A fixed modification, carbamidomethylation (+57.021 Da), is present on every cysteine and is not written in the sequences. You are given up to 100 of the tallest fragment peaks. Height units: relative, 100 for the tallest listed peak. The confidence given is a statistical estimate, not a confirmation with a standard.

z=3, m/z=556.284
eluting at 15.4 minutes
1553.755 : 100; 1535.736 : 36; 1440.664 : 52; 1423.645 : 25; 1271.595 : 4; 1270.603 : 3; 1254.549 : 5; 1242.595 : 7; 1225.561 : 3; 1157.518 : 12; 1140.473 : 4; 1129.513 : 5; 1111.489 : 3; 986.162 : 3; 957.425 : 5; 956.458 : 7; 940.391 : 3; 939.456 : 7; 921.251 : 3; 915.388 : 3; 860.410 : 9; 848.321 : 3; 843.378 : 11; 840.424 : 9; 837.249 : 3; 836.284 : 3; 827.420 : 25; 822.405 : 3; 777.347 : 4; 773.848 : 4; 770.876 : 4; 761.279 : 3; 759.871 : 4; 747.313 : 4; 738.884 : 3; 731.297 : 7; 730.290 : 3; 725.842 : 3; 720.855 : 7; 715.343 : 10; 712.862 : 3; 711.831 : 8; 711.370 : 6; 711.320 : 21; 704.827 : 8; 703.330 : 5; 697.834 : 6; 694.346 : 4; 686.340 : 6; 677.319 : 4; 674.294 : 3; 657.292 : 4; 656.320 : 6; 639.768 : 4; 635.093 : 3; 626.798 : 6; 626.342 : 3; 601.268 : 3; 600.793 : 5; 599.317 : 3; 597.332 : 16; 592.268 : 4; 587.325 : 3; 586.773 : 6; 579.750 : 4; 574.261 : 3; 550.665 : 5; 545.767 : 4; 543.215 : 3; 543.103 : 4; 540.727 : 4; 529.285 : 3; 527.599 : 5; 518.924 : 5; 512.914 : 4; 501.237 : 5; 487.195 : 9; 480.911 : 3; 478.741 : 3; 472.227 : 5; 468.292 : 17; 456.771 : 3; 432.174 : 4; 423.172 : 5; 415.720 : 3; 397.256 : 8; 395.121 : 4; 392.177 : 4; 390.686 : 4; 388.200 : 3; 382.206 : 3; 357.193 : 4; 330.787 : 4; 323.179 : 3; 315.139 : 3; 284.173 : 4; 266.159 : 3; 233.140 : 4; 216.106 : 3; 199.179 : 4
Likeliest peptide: ILEREGEENEALHK
Assignment confidence: secure, 99%
Molecular formula: C70H115N21O26; Calculated mass: 1665.8322 Da; Explained intensity: 51%; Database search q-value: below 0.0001; From protein: Ubiquitin carboxyl-terminal hydrolase 48 (USP48, A0AAA9TUA9); Protein positions: 698-711; Species: Bos taurus; Residues the ladder does not order: R4-E7, H13-K14
Interpreted peaks:
m/z 284.173: y2
m/z 397.256: y3
m/z 468.292: y4
m/z 597.332: y5
m/z 711.370: y6
m/z 840.424: y7
m/z 656.320: y11^2
m/z 1440.664: y12
m/z 1553.755: y13
m/z 827.420: b7
m/z 956.458: b8
m/z 478.741: b8^2
m/z 1270.603: b11
m/z 266.159: y2-H2O
m/z 694.346: y6-NH3
m/z 822.405: y7-H2O
m/z 1423.645: y12-NH3
m/z 711.831: y12-H2O^2
m/z 1535.736: y13-H2O
m/z 939.456: b8-NH3
m/z 626.798: b11-H2O^2
m/z 199.179: a2
m/z 1242.595: a11

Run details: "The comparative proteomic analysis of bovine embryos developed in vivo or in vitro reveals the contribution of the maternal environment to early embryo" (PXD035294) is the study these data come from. The sample was sourced from Bos taurus. Experimental condition: material: pool of 4 embryos; time: blastocyst. Enzyme used for proteolysis: trypsin. The peptides were measured on timsTOF.